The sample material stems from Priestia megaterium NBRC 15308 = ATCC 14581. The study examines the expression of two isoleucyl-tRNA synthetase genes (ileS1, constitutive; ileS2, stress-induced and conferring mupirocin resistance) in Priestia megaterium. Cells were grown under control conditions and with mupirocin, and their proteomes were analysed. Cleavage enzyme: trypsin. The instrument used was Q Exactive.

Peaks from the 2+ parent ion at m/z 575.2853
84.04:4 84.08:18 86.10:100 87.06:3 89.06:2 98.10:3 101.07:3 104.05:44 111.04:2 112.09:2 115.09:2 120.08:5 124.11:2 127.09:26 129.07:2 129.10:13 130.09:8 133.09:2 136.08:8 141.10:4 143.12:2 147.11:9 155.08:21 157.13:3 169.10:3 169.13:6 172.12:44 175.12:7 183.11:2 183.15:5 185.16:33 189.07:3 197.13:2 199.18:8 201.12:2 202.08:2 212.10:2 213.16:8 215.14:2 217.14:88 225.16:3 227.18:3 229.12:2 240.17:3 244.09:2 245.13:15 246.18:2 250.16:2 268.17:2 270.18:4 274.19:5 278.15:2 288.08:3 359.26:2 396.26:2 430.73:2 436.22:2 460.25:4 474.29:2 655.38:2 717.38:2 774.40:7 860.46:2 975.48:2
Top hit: MLMGAGDDLVK
Match confidence: firm, 99%
Mods: none
Formula: C48H84N12O16S2
Calculated monoisotopic mass: 1148.5570 Da
Mass error: -0.8 ppm
Explained intensity: 63%
Bond coverage: 7 of 10
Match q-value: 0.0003
Neutral mass: 1148.556 Da
Fragment matches:
84.08 → K-NH3 immonium
86.10 → L/I immonium
101.07 → internal GA-CO
104.05 → M immonium
129.07 → internal GA
129.10 → y1-H2O
130.09 → y1-NH3
147.11 → y1
185.16 → internal LV-CO
189.07 → internal MG
201.12 → internal DL-CO
213.16 → internal LV
217.14 → a2
229.12 → internal DL
244.09 → internal AGD
245.13 → b2
246.18 → y2
288.08 → internal GDD
359.26 → y3
474.29 → y4
717.38 → y7
774.40 → y8